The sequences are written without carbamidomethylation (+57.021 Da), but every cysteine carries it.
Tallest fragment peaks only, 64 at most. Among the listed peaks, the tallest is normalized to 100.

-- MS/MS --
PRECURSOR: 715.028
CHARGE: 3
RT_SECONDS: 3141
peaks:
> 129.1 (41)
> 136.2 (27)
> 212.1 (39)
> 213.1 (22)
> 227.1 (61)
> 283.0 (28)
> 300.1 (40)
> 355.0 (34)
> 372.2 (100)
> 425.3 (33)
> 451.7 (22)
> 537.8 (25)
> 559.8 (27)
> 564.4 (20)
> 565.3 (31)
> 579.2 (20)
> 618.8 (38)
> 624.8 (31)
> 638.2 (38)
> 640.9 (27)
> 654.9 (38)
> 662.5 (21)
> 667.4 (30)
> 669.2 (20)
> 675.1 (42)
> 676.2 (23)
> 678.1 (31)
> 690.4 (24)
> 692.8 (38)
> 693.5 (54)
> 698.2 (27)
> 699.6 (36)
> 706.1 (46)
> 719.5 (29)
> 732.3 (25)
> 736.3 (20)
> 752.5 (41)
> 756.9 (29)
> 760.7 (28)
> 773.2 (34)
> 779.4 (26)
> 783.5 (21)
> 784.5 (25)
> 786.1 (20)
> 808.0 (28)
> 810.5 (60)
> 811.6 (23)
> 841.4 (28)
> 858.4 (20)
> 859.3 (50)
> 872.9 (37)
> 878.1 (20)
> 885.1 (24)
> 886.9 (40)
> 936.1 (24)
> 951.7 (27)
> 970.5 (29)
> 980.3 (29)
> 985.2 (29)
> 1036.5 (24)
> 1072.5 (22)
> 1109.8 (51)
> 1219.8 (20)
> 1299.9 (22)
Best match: RTPEPGTAPEPTTPEPLPNAA
Probability correct: 90%
Theoretical neutral mass: 2142.0593 Da | Cleavages seen: 5 of 20 | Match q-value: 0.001 | From protein: Acetyl-coenzyme A carboxylase carboxyl transferase subunit beta (accD, A9VWE8)
Ions assigned: 129.1 = a(1) | 355.0 = b(3) | 372.2 = y(4) | 564.4 = b(5)-NH3 or y(6)-H2O | 638.2 = b(6) | 810.5 = b(8) | 811.6 = b(8) isotope | 886.9 = b(17)^2 | 1036.5 = b(10)

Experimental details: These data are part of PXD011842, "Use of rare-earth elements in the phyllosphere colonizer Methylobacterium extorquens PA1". The sample comes from Methylorubrum extorquens PA1. The sample: strain: PA1; material: bacterial cells; setting: in planta (Arabidopsis thaliana phyllosphere). Protease used: trypsin. Note that the data were acquired on Orbitrap Fusion with HCD fragmentation. The fragment scans are low resolution (about ±0.5 m/z).